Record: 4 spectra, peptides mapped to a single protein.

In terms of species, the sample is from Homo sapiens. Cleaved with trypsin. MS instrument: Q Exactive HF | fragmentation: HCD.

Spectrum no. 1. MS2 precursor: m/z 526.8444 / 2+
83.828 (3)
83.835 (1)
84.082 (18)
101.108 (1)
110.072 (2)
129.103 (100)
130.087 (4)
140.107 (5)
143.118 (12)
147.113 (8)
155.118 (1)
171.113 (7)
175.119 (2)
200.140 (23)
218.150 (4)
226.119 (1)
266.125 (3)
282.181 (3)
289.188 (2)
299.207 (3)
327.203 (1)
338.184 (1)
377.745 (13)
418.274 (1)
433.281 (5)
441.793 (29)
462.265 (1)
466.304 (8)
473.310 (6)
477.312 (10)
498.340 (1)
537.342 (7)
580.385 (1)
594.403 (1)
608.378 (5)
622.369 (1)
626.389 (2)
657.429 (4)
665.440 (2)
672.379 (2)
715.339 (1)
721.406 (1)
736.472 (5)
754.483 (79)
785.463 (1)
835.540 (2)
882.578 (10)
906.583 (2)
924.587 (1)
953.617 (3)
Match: VAKPK[+56.0262]K[+56.0262]AAK (fairly confident, 90%)
Peak identities:
- 147.113: y1
- 218.150: y2
- 289.188: y3
- 473.310: y4
- 657.429: y5
- 754.483: y6
- 377.745: y6++
- 882.578: y7
- 441.793: y7++
- 953.617: y8
- 477.312: y8++
- 171.113: b2
- 299.207: b3
- 580.385: b5
- 835.540: b7
- 418.274: b7++
- 906.583: b8
- 129.103: y1-H2O
- 130.087: y1-NH3
- 200.140: y2-H2O
- 433.281: y7-NH3++
- 282.181: b3-NH3
- 143.118: a2
- 327.203: internal-K[+56.0262]AA
- 466.304: internal-PK[+56.0262]K[+56.0262]
- 537.342: internal-PK[+56.0262]K[+56.0262]A
- 608.378: internal-PK[+56.0262]K[+56.0262]AA
- 84.082: K-NH3 immonium
- 101.108: K immonium

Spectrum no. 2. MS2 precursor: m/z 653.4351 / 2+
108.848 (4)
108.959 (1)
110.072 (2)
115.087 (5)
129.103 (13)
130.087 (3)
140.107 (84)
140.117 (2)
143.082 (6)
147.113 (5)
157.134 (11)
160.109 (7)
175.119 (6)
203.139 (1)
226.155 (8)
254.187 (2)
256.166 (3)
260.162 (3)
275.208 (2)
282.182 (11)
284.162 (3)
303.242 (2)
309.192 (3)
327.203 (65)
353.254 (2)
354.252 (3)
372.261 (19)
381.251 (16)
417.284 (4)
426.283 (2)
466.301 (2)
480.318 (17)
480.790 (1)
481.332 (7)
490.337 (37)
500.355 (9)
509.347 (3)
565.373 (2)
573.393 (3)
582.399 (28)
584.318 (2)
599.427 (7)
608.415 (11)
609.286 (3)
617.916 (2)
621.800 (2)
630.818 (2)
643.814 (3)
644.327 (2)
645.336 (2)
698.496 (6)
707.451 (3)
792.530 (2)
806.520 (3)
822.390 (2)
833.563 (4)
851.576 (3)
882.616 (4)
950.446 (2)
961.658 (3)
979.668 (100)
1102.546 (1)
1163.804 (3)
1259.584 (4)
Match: AAK[+56.0262]PK[+56.0262]VVKPKK (fairly confident, 90%)
Peak identities:
- 147.113: y1
- 275.208: y2
- 372.261: y3
- 500.355: y4
- 599.427: y5
- 698.496: y6
- 882.616: y7
- 979.668: y8
- 490.337: y8++
- 582.399: y9++
- 617.916: y10++
- 143.082: b2
- 327.203: b3
- 707.451: b6
- 806.520: b7
- 129.103: y1-H2O
- 130.087: y1-NH3
- 354.252: y3-H2O
- 309.192: b3-H2O
- 115.087: a2
- 226.155: internal-KP
- 254.187: internal-K[+56.0262]P-CO
- 256.166: internal-AK[+56.0262]
- 282.182: internal-K[+56.0262]P
- 381.251: internal-PK[+56.0262]V
- 466.301: internal-K[+56.0262]PK[+56.0262]
- 480.318: internal-PK[+56.0262]VV
- 565.373: internal-K[+56.0262]PK[+56.0262]V
- 608.415: internal-PK[+56.0262]VVK

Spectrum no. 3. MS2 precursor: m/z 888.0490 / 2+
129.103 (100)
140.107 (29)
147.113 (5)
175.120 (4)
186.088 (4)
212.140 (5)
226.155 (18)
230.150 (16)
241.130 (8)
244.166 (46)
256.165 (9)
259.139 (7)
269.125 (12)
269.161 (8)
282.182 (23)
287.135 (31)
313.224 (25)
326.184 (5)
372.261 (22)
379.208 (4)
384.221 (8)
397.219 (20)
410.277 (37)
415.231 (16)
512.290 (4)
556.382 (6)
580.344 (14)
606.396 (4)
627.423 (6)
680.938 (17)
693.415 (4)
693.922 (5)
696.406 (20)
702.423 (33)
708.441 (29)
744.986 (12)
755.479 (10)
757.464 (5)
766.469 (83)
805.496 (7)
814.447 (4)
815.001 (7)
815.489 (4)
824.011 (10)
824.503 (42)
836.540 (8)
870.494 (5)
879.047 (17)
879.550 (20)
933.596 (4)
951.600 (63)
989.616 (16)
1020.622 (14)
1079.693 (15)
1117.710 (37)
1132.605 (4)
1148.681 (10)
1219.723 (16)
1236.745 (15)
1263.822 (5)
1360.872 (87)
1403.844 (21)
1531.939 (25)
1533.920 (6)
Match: AGGTKPK[+56.0262]KPVGAAK[+56.0262]KPK (fairly confident, 90%)
Peak identities:
- 147.113: y1
- 244.166: y2
- 372.261: y3
- 556.382: y4
- 627.423: y5
- 755.479: y7
- 951.600: y9
- 1079.693: y10
- 1263.822: y11
- 1360.872: y12
- 680.938: y12++
- 744.986: y13++
- 186.088: b3
- 287.135: b4
- 415.231: b5
- 696.406: b7
- 824.503: b8
- 1020.622: b10
- 1148.681: b12
- 1219.723: b13
- 1403.844: b14
- 702.423: b14++
- 1531.939: b15
- 766.469: b15++
- 815.001: b16++
- 129.103: y1-H2O
- 226.155: y2-H2O
- 269.125: b4-H2O
- 397.219: b5-H2O
- 693.415: b14-H2O++
- 757.464: b15-H2O++
- 259.139: a4
- 879.047: precursor-H2O++
- 212.140: internal-TK-H2O
- 230.150: internal-TK
- 256.165: internal-AK[+56.0262]
- 282.182: internal-PK[+56.0262]
- 313.224: internal-K[+56.0262]K
- 410.277: internal-KPK[+56.0262]
- 580.344: internal-PVGAAK[+56.0262]
- 606.396: internal-PK[+56.0262]KPV
- 693.922: b14-H2O++ iso1
- 879.550: precursor-H2O++ iso1

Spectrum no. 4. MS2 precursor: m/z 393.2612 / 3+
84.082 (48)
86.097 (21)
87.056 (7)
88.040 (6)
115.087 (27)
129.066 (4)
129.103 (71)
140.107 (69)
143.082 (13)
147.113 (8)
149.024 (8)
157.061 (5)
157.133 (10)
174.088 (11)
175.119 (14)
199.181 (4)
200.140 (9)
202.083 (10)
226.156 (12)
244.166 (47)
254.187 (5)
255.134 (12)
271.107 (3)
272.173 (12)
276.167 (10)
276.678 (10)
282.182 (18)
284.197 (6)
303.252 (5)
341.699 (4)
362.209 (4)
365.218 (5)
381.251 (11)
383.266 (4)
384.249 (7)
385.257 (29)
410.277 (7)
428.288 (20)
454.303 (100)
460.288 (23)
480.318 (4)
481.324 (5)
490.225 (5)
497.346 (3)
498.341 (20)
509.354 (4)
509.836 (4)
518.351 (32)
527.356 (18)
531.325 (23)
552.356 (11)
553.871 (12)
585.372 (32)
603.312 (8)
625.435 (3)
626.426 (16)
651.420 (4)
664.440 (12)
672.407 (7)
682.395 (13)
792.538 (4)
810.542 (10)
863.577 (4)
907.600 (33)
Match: AAKPK[+56.0262]VVK[+56.0262]PK (fairly confident, 90%)
Peak identities:
- 147.113: y1
- 244.166: y2
- 428.288: y3
- 527.356: y4
- 626.426: y5
- 810.542: y6
- 907.600: y7
- 454.303: y7++
- 518.351: y8++
- 553.871: y9++
- 143.082: b2
- 552.356: b5
- 276.678: b5++
- 651.420: b6
- 129.103: y1-H2O
- 226.156: y2-H2O
- 410.277: y3-H2O
- 509.836: y8-NH3++
- 115.087: a2
- 381.251: internal-PK[+56.0262]V
- 383.266: internal-K[+56.0262]VV
- 480.318: internal-PK[+56.0262]VV
- 664.440: internal-PK[+56.0262]VVK[+56.0262]
- 84.082: K-NH3 immonium

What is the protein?
Histone H1.2 (H1-2, P16403).

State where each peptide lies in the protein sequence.
AGGTKPKKPVGAAKKPK (123-139), VAKPKKAAK (179-187), AAKPKVVKPK (197-206), AAKPKVVKPKK (197-207).

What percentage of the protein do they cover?
Covered residues: 37/213 (17%).